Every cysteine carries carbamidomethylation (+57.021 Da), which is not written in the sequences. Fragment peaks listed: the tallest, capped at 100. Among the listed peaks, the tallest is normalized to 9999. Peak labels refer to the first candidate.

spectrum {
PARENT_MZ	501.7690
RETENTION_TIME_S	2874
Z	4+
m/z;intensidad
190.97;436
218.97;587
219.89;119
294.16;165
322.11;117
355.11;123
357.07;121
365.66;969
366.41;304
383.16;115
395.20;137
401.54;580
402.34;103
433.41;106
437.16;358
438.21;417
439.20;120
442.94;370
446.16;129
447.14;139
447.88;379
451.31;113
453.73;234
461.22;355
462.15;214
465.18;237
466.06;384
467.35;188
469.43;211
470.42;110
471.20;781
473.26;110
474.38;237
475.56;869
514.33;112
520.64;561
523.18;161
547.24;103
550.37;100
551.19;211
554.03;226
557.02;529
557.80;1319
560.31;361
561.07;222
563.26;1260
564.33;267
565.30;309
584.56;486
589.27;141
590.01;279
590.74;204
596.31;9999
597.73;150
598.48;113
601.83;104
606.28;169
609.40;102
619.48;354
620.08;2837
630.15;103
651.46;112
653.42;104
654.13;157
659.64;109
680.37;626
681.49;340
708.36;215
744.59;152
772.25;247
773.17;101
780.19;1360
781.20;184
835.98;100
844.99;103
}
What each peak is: 680.37 [y6+], 780.19 [y14++], 563.26 [y15+++ +Q], 596.31 [y16+++ +V], 218.97 [b2+ +FA], 620.08 [b17+++ or y17+++], 681.49 [y6+ isotope]
Assignment: FAVQAEGVKQHEATLTFK (99%)
Molecular formula: C91H142N24O27
Monoisotopic mass: 2003.0476 Da
Error: -0.4 ppm
Share of listed intensity explained: 49%
Measured neutral mass: 2003.047 Da
Residues the ladder does not order: F1-A2, A5-E12, A13-K18

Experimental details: The sample under study is from Gallus gallus. Experimental condition: strain: Lohmann Tradition laying hens; material: egg vitelline membrane; time: 0 days (freshly laid); treatment: none (freshly laid). The proteins underwent trypsin digestion. The peptides were measured on LTQ Orbitrap Velos. Fragment tolerance: 0.5 m/z.